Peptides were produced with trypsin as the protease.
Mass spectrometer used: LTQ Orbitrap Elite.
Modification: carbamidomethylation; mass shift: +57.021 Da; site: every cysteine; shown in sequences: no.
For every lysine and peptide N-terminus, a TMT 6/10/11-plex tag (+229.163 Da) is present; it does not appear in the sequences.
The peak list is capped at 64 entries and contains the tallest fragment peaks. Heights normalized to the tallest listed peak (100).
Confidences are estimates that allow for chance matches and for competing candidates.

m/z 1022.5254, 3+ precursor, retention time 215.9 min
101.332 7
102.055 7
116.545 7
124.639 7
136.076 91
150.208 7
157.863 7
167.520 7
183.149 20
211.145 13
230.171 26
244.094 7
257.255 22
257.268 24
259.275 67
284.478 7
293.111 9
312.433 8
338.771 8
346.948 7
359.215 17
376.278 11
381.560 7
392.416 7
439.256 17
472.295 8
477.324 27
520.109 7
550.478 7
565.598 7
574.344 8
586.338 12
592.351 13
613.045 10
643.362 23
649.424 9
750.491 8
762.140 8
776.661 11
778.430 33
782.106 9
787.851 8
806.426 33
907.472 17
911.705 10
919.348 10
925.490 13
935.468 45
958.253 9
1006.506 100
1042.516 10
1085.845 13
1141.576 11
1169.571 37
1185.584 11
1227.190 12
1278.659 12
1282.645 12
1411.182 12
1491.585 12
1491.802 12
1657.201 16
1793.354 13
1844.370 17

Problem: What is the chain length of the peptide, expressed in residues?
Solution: The peptide has 21 residues.

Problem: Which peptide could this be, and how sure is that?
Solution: EINGYEAYLYEPLLDQFWDTK (99%)

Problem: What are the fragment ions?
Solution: 376.278 is y_1 | 477.324 is y_2 | 592.351 is y_3 | 778.430 is y_4 | 925.490 is y_5 | 1491.802 is y_10 | 359.215 is b_1 | 472.295 is b_2 | 586.338 is b_3 | 643.362 is b_4 | 806.426 is b_5 | 935.468 is b_6 | 1006.506 is b_7 | 1169.571 is b_8 | 1282.645 is b_9 | 574.344 is y_3-H2O | 907.472 is a_6 | 1141.576 is a_8 | 183.149 is internal PL-CO | 211.145 is internal PL | 244.094 is internal DQ | 293.111 is internal YE | 439.256 is internal PLLD | 102.055 is imm. E | 136.076 is imm. Y | 230.171 is tag ion

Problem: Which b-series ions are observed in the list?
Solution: b1, b2, b3, b4, b5, b6, b7, b8 and b9.

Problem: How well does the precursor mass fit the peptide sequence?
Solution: Compared with the calculated m/z (1022.5231), the error amounts to +2.2 ppm.

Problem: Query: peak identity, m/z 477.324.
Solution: m/z 477.324 is identified as y_2, representing the last 2 residues (TK), charge 1+.